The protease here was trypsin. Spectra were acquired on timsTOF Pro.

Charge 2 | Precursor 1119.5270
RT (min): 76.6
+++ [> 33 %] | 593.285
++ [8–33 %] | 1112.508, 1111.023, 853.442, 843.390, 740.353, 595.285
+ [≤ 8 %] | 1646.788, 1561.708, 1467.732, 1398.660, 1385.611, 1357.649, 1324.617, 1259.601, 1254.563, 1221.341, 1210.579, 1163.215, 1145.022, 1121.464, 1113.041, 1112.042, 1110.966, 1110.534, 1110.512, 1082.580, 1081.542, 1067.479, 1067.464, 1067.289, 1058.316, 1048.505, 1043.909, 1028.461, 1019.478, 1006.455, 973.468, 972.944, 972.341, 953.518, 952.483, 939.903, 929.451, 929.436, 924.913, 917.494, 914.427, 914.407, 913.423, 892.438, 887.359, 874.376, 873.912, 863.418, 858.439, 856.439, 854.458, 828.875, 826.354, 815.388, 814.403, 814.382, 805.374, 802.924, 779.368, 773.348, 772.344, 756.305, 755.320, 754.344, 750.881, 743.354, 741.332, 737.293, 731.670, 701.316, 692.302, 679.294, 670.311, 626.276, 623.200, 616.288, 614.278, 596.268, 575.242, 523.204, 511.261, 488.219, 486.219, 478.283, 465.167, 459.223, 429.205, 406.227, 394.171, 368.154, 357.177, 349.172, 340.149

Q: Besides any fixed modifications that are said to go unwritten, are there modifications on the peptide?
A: Yes. Modification list: propionamide on C18.

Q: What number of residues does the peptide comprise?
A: 19 residues in total.

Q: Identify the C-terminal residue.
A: It is arginine (R).

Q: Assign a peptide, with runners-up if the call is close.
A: QVEEQSAAANEEVLFPFC(pam)R
Estimated confidence: 99%
Other candidates: none

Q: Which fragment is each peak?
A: 340.149 -> b3-NH3 | 349.172 -> y2 | 357.177 -> b3 | 486.219 -> b4 | 593.285 -> y4 | 596.268 -> b5-H2O | 614.278 -> b5 | 701.316 -> b6 | 740.353 -> y5 | 754.344 -> b7-H2O | 755.320 -> b7-NH3 | 772.344 -> b7 | 815.388 -> a8 | 826.354 -> b8-NH3 | 843.390 -> b8 | 853.442 -> y6 | 914.427 -> b9 | 1028.461 -> b10 | 1081.542 -> y8 | 1110.534 -> p-H2O(2+) | 1111.023 -> p-NH3(2+) | 1210.579 -> y9 | 1324.617 -> y10 | 1385.611 -> b13

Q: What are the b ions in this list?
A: b3, b4, b5, b6, b7, b8, b9, b10 and b13.

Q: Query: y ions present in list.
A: y2, y4, y5, y6, y8, y9 and y10.

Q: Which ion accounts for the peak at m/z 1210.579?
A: The m/z 1210.579 peak is y9, meaning the last 9 residues (EEVLFPFCR), charge 1+.